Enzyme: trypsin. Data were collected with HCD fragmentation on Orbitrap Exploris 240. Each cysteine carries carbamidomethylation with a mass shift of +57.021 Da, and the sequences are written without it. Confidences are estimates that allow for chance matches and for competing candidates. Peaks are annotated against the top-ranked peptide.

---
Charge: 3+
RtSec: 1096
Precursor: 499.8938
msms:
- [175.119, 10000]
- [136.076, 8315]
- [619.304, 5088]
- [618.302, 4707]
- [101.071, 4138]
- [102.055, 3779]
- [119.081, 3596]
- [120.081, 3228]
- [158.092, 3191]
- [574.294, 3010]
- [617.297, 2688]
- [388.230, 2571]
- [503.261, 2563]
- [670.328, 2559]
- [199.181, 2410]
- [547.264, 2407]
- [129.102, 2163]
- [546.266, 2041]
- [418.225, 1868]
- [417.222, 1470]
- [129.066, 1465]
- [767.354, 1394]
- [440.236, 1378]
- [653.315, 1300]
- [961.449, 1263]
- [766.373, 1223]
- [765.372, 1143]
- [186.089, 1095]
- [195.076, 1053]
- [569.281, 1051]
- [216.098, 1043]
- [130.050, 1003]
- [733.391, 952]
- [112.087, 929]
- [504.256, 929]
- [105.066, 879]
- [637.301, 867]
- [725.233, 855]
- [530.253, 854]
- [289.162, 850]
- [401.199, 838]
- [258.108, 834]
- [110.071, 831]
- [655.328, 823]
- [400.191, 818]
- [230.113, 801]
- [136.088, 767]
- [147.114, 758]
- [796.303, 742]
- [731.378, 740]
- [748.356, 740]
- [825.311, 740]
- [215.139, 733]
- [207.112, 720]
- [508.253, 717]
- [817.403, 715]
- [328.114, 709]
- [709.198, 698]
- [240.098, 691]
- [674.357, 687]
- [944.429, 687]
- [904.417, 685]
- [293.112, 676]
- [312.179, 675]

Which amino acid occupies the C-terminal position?
Arginine, written R.

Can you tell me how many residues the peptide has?
The peptide is 13 residues long.

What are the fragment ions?
mz,ion
175.119,y1 +R
312.179,y2 +H
440.236,y3 +Q
569.281,y4 +E
670.328,y5 +T
817.403,y6 +F
904.417,y7 +S
961.449,y8 +G
230.113,b2 +TQ
158.092,y1-17
400.191,y6-18^2
944.429,y8-17
101.071,immonium Q
102.055,immonium E
110.071,immonium H
112.087,immonium R-17
120.081,immonium F
136.076,immonium Y

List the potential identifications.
{"TQGSYGSFTEQHR": 0.99}

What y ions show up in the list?
y1, y2, y3, y4, y5, y6, y7 and y8.

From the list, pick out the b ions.
b2.

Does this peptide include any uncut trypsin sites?
No missed sites.

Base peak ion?
m/z 175.119 is y1: the last residue (R), charge 1+.